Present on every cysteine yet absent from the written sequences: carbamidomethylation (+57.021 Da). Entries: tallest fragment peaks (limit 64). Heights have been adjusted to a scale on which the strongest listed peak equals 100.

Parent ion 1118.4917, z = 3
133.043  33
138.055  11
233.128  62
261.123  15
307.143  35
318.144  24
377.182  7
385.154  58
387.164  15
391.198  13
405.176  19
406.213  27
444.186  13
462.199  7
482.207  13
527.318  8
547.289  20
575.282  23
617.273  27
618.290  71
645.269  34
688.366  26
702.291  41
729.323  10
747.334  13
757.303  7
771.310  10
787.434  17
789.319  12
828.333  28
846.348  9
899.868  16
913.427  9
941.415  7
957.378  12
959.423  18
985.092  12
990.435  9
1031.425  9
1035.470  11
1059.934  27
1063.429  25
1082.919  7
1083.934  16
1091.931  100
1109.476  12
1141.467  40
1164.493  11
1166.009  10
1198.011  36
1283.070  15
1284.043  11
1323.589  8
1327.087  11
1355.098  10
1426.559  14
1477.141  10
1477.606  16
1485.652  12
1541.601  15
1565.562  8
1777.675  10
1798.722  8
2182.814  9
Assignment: [Gln->pyro-Glu]-QICPYGSGIIVGPDDSAVDM[Oxidation]DECKEPDVCK
How sure: 0.90
Modifications: cyclisation to pyroglutamate on the N-terminus and oxidation on M20 | Chemical formula: C139H217N35O53S4 | Precursor error: +8.6 ppm | Share of listed intensity explained: 73% | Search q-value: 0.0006 | Species: Homo sapiens | Observed mass: 3352.453 Da | Order taken from the database: Q1-C3, P13-D14, S16-V18, M20-D21, C23-K24, C29-K30
What each peak is: 133.043 (immonium C(cam)), 261.123 (y(4)(2+)), 307.143 (y(2)), 318.144 (int. PYG), 385.154 (b(3)), 405.176 (int. PYGS), 406.213 (y(3)), 462.199 (int. PYGSG), 482.207 (b(4)), 575.282 (int. PYGSGI), 617.273 (a(5)), 618.290 (y(5)), 645.269 (b(5)), 702.291 (b(6)), 729.323 (y(6)-H2O), 747.334 (y(6)), 771.310 (y(12)(2+)), 789.319 (b(7)), 828.333 (b(8)-H2O), 846.348 (b(8)), 899.868 (y(15)(2+)), 941.415 (b(9)-H2O), 957.378 (y(16)(2+)), 959.423 (b(9)), 990.435 (y(27)(3+)), 1031.425 (y(18)-CH4SO(2+)), 1035.470 (y(8)), 1059.934 (y(19)-CH4SO(2+)), 1063.429 (y(18)(2+)), 1082.919 (y(19)-H2O(2+)), 1091.931 (y(19)(2+)), 1141.467 (y(20)(2+)), 1164.493 (y(9)), 1166.009 (y(21)-CH4SO(2+)), 1198.011 (y(21)(2+)), 1283.070 (y(23)(2+)), 1355.098 (y(25)(2+)), 1426.559 (y(11)), 1541.601 (y(12)), 1798.722 (y(15))

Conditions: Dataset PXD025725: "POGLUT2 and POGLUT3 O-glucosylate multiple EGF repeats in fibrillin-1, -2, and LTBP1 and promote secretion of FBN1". Sample: Homo sapiens. Sample details: strain: HEK293T; material: recombinant protein purified from conditioned medium; genotype: POGLUT2 and POGLUT3 double knockout; protein: FBN1 C-terminal fragment. Proteins were digested with trypsin. The spectra come from Q Exactive, and fragmentation was by HCD.